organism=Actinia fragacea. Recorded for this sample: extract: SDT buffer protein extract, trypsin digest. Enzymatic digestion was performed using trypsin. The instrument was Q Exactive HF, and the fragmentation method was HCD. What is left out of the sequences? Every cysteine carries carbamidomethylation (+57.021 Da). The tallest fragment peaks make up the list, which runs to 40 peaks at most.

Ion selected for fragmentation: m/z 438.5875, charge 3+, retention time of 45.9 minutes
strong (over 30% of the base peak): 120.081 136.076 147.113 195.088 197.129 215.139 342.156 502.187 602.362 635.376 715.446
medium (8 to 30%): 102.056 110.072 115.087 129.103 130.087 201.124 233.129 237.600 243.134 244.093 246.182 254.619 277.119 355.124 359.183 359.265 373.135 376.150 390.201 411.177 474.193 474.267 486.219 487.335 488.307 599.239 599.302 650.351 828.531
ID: LEENLIDALRK
Confidence: 0.99
Could also be: none found
Elemental formula: C57H100N16O19
Precursor mass error: +4.3 ppm
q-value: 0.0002
Source protein: Uncharacterized protein LOC116307653 (LOC116307653, A0A6P8J1K9)
Observed mass: 1312.741 Da
Ions assigned: [(102.056, "immonium E"), (129.103, "y1-H2O"), (130.087, "y1-NH3"), (147.113, "y1"), (215.139, "a2"), (243.134, "b2"), (355.124, "internal EEN-H2O"), (373.135, "internal EEN"), (486.219, "b4"), (487.335, "y4"), (599.302, "b5"), (602.362, "y5"), (715.446, "y6"), (828.531, "y7")]